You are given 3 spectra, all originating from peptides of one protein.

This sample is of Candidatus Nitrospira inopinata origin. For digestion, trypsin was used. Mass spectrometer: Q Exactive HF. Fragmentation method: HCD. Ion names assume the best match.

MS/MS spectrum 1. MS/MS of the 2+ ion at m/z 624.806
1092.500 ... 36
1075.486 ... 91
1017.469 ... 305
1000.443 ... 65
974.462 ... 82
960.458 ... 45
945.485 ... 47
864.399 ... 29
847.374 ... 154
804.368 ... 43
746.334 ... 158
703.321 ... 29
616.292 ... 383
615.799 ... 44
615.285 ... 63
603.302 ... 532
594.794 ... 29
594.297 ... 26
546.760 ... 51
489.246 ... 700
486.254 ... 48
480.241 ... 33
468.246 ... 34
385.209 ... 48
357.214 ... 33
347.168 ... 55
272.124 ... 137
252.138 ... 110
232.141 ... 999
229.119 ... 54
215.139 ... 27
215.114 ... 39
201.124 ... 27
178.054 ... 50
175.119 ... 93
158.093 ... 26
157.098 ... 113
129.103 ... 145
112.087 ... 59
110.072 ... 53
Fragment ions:
- 112.087: immonium R-17
- 129.103: a1
- 157.098: b1
- 158.093: y1-17
- 175.119: y1
- 201.124: DL-28 internal
- 215.114: y2-17
- 215.139: LT internal
- 229.119: DL internal
- 232.141: y2
- 272.124: b2
- 347.168: y3
- 357.214: a3
- 385.209: b3
- 468.246: b4-18
- 480.241: y8-18^2
- 486.254: b4
- 489.246: y8^2
- 546.760: y9^2
- 615.285: y5-17
- 615.799: precursor-18^2
- 616.292: precursor-17^2
- 746.334: b6
- 847.374: y7-17
- 864.399: y7
- 960.458: y8-17
- 1000.443: b8-17
- 1017.469: b8
- 1075.486: y9-17
Peptide call: (carb)-LDLTMERDGR (highly likely)

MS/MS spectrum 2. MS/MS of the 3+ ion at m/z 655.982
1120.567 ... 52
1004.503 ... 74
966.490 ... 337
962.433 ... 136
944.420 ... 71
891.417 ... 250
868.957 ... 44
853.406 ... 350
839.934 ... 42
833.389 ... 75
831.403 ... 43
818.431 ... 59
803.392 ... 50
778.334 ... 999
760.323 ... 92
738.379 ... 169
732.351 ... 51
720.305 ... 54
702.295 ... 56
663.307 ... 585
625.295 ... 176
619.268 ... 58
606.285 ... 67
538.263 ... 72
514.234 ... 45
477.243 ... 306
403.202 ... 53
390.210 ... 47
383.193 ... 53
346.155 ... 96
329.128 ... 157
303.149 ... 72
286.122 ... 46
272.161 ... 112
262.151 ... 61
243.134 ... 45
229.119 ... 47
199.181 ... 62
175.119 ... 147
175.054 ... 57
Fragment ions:
- 175.119: y1
- 229.119: IN(deam) internal
- 243.134: LE internal
- 262.151: y2
- 272.161: b3
- 390.210: y3
- 403.202: b4
- 477.243: y4
- 606.285: y5
- 663.307: y6
- 702.295: b7-18
- 720.305: b7
- 760.323: y7-18
- 778.334: y7
- 833.389: b8
- 891.417: y8
- 944.420: b9-18
- 962.433: b9
- 1004.503: y9
Peptide call: TGLMMEGLELIN(deam)GESQSR (almost certain)

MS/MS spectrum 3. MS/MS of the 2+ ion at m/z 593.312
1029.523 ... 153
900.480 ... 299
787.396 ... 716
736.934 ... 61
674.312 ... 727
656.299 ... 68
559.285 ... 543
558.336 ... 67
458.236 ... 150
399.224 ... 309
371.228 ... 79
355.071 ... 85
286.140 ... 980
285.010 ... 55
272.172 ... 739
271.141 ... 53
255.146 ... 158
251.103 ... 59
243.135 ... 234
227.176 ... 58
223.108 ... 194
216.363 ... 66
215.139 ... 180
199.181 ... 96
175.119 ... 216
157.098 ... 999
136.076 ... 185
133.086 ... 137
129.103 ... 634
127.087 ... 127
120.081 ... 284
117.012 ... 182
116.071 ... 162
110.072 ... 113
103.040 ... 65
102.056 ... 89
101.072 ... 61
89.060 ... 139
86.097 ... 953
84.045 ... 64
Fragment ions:
- 84.045: immonium E-18
- 86.097: immonium L/I
- 102.056: immonium E
- 129.103: a1
- 157.098: b1
- 175.119: y1
- 199.181: IL-28 internal
- 215.139: EI-28 internal
- 227.176: IL internal
- 243.135: EI internal
- 255.146: y2-17
- 271.141: y5-18^2
- 272.172: y2
- 286.140: b2
- 371.228: a3
- 399.224: b3
- 458.236: y4
- 559.285: y5
- 656.299: y6-18
- 674.312: y6
- 787.396: y7
- 900.480: y8
- 1029.523: y9
Peptide call: (carb)-LEILDTGEPR (highly likely)

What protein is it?
Uncharacterized protein (NITINOP_0677, A0A0S4KTF0).

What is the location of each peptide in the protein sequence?
LDLTMERDGR (119-128), TGLMMEGLELINGESQSR (197-214), LEILDTGEPR (217-226).

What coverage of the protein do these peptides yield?
38 of 373 residues, which is 10%.